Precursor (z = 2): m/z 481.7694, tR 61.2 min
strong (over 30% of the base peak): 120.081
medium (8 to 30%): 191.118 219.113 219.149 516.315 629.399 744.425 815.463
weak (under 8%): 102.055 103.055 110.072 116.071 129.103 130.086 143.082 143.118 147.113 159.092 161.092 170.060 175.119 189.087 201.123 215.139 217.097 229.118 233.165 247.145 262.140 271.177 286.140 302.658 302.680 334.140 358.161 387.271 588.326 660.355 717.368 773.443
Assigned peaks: 175.119 is y1 +R, 387.271 is y3 +VL, 516.315 is y4 +E, 629.399 is y5 +I, 744.425 is y6 +D, 815.463 is y7 +A, 219.113 is b2 +FA, 334.140 is b3 +D, 271.177 is y2-NH3, 191.118 is a2, 201.123 is int. DI-CO, 229.118 is int. DI, 358.161 is int. DIE, 102.055 is imm E, 120.081 is imm F
Proposed sequence: FADIEVLR
Certainty: confident, 99%
Molecular formula: C44H71N11O13 | Precursor error: +1.0 ppm | Cleavages seen: 6 of 7 | Order taken from the database: V6-L7

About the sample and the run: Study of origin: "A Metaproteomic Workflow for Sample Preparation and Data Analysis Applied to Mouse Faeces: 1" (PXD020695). Proteins were cut into peptides with trypsin. The fragmentation method was HCD, and the measurements were made on Q Exactive HF.